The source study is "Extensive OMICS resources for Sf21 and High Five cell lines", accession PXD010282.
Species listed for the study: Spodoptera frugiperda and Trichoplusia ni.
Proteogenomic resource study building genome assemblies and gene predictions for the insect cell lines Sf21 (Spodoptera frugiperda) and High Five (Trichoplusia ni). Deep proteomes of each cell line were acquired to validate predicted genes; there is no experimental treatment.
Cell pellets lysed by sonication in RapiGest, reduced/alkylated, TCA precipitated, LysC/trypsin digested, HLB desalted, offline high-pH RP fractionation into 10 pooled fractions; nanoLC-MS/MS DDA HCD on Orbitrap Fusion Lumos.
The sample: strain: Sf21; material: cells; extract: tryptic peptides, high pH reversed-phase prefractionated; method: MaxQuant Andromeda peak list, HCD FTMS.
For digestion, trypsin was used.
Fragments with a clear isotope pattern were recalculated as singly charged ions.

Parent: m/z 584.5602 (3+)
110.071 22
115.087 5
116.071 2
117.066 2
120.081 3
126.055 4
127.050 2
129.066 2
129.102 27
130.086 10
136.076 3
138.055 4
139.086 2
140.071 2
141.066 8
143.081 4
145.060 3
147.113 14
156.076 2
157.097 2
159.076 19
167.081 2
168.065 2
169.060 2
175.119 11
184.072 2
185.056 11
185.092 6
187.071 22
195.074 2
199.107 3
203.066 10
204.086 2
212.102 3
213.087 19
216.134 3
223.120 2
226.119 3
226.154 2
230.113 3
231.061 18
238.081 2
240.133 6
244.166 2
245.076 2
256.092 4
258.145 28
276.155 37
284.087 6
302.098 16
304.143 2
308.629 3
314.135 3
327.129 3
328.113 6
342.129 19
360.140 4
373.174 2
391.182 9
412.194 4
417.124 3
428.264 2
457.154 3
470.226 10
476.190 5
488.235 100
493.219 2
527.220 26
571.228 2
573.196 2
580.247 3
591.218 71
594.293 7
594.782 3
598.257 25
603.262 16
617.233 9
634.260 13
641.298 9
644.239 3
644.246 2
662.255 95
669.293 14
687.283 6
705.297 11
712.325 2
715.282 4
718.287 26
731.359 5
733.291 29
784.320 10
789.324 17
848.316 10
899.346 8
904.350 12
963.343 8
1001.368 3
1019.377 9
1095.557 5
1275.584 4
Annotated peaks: 115.087 = int(AA-CO), 129.102 = y1-H2O, 130.086 = y1-NH3, 143.081 = int(AA), 147.113 = y1, 159.076 = int(DA-CO), 185.092 = int(DP-CO), 187.071 = int(DA), 203.066 = int(DD-CO), 213.087 = int(DP), 231.061 = int(DD), 245.076 = int(DE), 258.145 = y2-H2O, 276.155 = y2, 302.098 = int(DDA), 304.143 = b2, 328.113 = int(DDP), 342.129 = int(PDE), 373.174 = y3-H2O, 391.182 = y3, 412.194 = b4-CH4SO, 417.124 = int(DDAD), 457.154 = int(DPDE), 470.226 = y4-H2O, 476.190 = b4, 488.235 = y4, 527.220 = b5-CH4SO, 591.218 = b5, 598.257 = b6-CH4SO, 603.262 = y5, 634.260 = a6, 644.246 = b6-H2O, 662.255 = b6, 669.293 = b7-CH4SO, 705.297 = a7, 715.282 = b7-H2O, 718.287 = y6, 733.291 = b7, 784.320 = b8-CH4SO, 789.324 = y7, 848.316 = b8, 899.346 = b9-CH4SO, 904.350 = y8, 963.343 = b9, 1001.368 = y9-H2O, 1019.377 = y9
Assignment: M(+15.99)RGDDAADDADDPDEK
Reliability: 99%
Modified residues: oxidation on M1; Chemical formula: C66H102N20O34S; Explained intensity: 79%; Residues the ladder does not order: M1-R2, G3-D4